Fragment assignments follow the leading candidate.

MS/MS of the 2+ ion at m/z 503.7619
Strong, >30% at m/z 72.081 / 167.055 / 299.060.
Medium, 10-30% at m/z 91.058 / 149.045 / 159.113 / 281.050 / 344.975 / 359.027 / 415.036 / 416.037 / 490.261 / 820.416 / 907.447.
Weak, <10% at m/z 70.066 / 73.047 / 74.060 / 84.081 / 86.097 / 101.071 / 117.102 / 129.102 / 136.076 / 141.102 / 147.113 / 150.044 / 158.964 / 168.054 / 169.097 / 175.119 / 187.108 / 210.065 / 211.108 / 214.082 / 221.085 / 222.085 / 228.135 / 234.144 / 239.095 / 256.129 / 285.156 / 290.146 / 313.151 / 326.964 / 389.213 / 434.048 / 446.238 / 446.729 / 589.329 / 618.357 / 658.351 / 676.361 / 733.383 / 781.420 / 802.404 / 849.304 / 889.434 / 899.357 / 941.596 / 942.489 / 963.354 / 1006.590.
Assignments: 72.08 = immonium V, 820.42 = y8+, 907.45 = y9+, 490.26 = y4+, 159.11 = a2+, 733.38 = y7+, 187.11 = b2+, 175.12 = y1+, 589.33 = y5+, 802.40 = y8-H2O+, 676.36 = y6+, 169.10 = b2-H2O+, 889.43 = y9-H2O+, 658.35 = y6-H2O+, 256.13 = b3-H2O+, 290.15 = y2+, 389.21 = y3+, 74.06 = immonium T, 313.15 = b4-H2O+
Candidates, best first:
- VSSGSVTVDR (99%)
Calculated monoisotopic mass: 1005.5091 Da; Share of listed intensity explained: 28%; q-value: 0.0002; Source protein: Putative streptogramin lyase (NVIE_003330, A0A060HCR5); Residues: 245-254; Residues whose order the peaks leave open: none

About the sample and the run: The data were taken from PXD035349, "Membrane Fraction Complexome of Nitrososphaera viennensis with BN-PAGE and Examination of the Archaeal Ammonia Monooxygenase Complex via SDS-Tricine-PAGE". Source organism: Nitrososphaera viennensis EN76. The study characterises the membrane protein complexes of the ammonia-oxidizing archaeon Nitrososphaera viennensis to determine the subunit composition of the ammonia monooxygenase (AMO) complex. Membrane proteins from bioreactor-grown cells were separated by blue native PAGE, and gel bands were analysed by proteomics. The main AMO band was further resolved by SDS-Tricine-PAGE, and an AmoC band was digested with trypsin, chymotrypsin or GluC to distinguish AmoC homologs. Membrane fractions were isolated by ultracentrifugation, solubilised with DDM and separated by 3-12% BN-PAGE or 15% SDS-Tricine-PAGE. Gel bands were reduced, alkylated and digested with trypsin, chymotrypsin or GluC, then desalted on C18 StageTips. Analysis by nanoLC-MS/MS on a Q Exactive HF-X with HCD. Sample conditions: strain: EN76; material: membrane fraction; medium: freshwater medium with ammonium chloride and pyruvate; setting: continuous bioreactor culture; extract: n-dodecyl-beta-D-maltoside solubilised membrane proteins, gel bands. Enzymatic digestion was performed using trypsin. Fragment peaks have been charge-reduced to 1+ wherever their charge could be determined.